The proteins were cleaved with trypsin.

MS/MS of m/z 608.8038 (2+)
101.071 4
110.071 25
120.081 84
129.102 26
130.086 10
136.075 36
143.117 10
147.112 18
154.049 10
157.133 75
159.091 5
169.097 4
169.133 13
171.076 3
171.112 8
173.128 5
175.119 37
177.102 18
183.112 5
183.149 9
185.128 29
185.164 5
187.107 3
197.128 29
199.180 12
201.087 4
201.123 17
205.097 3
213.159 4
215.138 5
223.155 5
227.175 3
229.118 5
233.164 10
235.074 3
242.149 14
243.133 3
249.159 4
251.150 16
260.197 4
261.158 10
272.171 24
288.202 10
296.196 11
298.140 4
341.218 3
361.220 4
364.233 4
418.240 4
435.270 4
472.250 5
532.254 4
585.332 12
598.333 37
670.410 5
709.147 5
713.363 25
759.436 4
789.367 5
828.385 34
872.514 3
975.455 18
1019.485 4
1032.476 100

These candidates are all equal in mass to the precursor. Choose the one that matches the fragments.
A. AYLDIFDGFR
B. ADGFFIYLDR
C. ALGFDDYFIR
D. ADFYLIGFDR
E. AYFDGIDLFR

Answer C: ALGFDDYFIR.

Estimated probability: 0.99
Annotated peaks: 175.119 = y1 +R | 288.202 = y2 +I | 435.270 = y3 +F | 598.333 = y4 +Y | 713.363 = y5 +D | 828.385 = y6 +D | 975.455 = y7 +F | 1032.476 = y8 +G | 185.128 = b2 +AL | 242.149 = b3 +G | 418.240 = y3-NH3 | 157.133 = a2 | 143.117 = int. LG-CO | 171.112 = int. LG | 177.102 = int. GF-CO | 205.097 = int. GF | 233.164 = int. FI-CO | 261.158 = int. FI | 120.081 = imm(F) | 136.075 = imm(Y)